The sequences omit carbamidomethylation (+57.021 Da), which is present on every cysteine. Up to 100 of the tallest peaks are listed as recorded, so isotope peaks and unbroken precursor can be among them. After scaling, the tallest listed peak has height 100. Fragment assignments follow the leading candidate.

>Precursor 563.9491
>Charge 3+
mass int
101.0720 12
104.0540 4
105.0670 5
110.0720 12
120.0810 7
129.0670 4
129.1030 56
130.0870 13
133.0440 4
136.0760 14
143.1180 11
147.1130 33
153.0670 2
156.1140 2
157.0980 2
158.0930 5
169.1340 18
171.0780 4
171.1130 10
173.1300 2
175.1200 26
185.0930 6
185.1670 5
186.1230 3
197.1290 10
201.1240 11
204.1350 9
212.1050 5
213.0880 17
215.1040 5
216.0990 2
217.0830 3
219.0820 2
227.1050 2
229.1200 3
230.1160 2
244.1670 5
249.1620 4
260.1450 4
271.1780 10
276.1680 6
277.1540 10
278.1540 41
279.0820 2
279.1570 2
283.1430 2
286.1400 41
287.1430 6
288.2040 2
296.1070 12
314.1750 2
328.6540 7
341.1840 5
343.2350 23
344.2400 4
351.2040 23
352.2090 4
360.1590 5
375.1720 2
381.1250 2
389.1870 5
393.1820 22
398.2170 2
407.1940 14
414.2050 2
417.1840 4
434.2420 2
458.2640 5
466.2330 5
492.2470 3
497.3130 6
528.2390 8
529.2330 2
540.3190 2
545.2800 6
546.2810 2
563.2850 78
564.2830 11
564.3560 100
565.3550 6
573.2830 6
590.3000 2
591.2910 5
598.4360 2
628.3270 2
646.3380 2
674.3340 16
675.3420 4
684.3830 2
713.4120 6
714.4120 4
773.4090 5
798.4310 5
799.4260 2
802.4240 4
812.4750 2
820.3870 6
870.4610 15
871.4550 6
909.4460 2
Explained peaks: y1-H2O (129.1030); int PST (286.1400); y1 (147.1130); y3 (343.2350); y6 (674.3340); y8 (870.4610); immonium Y (136.0760); b3 (407.1940); y1-NH3 (130.0870); immonium Q (101.0720); y5 (573.2830); b7 (820.3870); int PST M+1 (287.1430); b3-H2O (389.1870); y7 (773.4090); y4 (458.2640); y6 M+1 (675.3420); y3 M+1 (344.2400)
Sequence: KYDPSTQPVTDDPVK, probability 99%
Modifications: none
Formula: C74H116N18O27
Monoisotopic mass: 1688.8257 Da
Intensity explained: 30%
Backbone bonds with an ion: 8 of 14
Organism: Neurospora crassa
Measured neutral mass: 1688.825 Da
Order not shown by the fragments: K1-D3, P4-Q7, P13-V14

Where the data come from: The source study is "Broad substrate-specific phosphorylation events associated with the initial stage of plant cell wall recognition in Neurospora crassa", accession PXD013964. Sample: Neurospora crassa. The enzyme used for digestion was trypsin. Spectra from Q Exactive.